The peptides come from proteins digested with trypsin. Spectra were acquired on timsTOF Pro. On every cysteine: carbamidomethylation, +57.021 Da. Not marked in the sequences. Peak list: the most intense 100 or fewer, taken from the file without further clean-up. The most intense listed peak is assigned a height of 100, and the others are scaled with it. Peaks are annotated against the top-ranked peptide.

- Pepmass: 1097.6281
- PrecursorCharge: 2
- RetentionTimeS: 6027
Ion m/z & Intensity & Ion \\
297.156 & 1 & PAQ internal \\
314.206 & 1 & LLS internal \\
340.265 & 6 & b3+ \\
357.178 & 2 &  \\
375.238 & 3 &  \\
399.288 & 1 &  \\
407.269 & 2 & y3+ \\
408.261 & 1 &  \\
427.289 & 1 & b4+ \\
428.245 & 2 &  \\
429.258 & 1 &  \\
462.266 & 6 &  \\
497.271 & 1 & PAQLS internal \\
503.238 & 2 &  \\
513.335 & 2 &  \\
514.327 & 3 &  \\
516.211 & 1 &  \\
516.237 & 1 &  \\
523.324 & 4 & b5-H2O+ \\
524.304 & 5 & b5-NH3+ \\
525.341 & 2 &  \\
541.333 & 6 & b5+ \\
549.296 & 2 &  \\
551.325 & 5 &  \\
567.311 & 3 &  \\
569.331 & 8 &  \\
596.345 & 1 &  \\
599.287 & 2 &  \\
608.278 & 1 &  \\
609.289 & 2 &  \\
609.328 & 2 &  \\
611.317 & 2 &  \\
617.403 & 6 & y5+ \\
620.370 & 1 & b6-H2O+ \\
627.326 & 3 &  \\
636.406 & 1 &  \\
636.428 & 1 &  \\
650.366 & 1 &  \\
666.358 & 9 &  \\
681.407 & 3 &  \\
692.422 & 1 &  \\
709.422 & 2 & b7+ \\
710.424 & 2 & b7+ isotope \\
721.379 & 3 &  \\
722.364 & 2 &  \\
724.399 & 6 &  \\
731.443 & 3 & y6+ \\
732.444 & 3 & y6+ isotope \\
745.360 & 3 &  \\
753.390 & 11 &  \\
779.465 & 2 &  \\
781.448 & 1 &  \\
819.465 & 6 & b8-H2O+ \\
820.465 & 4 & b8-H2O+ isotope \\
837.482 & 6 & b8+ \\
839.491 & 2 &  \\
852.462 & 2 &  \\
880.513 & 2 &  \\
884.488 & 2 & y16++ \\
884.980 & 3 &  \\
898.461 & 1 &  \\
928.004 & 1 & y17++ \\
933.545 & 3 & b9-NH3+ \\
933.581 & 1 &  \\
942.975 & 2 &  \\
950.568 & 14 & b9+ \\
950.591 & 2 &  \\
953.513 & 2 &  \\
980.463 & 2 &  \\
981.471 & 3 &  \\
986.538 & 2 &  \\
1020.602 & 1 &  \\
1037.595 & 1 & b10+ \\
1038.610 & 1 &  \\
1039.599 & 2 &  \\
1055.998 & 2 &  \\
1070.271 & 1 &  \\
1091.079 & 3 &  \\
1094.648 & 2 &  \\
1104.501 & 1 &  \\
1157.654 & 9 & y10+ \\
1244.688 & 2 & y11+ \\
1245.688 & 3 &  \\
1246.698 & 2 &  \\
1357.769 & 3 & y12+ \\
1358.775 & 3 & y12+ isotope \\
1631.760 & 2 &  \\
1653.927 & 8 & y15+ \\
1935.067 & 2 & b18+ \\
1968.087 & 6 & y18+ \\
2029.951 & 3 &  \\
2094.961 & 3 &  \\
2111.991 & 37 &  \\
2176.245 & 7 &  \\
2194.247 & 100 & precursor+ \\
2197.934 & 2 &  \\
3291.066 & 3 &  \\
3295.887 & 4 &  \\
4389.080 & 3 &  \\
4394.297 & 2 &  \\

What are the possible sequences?
ILLSNPAQLSPTDINPLFLK
Confidence in the match: almost certain
Other contenders: none close

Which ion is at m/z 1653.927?
The signal at m/z 1653.927 corresponds to y15+, namely the last 15 residues (PAQLSPTDINPLFLK), charge 1+.

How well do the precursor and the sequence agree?
Using the theoretical m/z of 1097.6277, one obtains an error of +0.3 ppm.

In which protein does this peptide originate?
Probable NADPH:adrenodoxin oxidoreductase, mitochondrial (arh1, O59710), residues 174 to 193.

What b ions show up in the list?
b3, b4, b5, b7, b8, b9, b10 and b18.